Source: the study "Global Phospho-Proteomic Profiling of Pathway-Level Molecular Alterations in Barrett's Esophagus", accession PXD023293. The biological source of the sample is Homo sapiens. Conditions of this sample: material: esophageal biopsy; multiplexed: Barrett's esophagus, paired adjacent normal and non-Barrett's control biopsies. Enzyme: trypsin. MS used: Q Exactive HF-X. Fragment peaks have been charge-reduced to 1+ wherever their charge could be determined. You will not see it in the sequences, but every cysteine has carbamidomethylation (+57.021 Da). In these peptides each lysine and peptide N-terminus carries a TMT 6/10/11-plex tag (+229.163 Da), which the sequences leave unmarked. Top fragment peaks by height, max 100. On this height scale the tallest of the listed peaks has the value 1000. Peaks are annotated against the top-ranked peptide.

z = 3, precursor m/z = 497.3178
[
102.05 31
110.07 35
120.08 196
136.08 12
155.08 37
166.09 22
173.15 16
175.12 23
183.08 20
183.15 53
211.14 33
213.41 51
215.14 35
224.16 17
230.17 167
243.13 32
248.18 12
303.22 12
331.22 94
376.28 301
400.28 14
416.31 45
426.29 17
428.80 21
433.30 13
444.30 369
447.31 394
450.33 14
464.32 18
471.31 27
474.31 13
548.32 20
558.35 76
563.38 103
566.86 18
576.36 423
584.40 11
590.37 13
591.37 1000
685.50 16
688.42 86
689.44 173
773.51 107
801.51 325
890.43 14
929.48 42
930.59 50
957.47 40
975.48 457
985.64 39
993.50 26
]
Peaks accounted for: 591.37 [b3+], 576.36 [y3+], 447.31 [y2+], 444.30 [b2+], 801.51 [b5+], 376.28 [y1+], 120.08 [immonium F], 689.44 [y4+], 230.17 [cleaved tag], 773.51 [a5+], 563.38 [a3+], 331.22 [b1+], 688.42 [b4+], 558.35 [y3-H2O+], 183.15 [internal-PL-CO], 416.31 [a2+], 215.14 [internal-IE-CO], 211.14 [internal-PL], 243.13 [internal-IE], 102.05 [immonium E], 224.16 [y2++], 426.29 [b2-H2O+], 303.22 [a1+]
Rank 1: TLFPLIEAK
Conf.: 99%
Competing matches: nothing close
Formula: C66[13C]8H122N12[15N]2O17; Calculated mass: 1488.9321 Da; Precursor error: -0.4 ppm; Explained intensity: 79%; Bonds covered: 8 of 8; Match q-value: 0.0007; Measured neutral mass: 1488.932 Da; Residues whose order the peaks leave open: none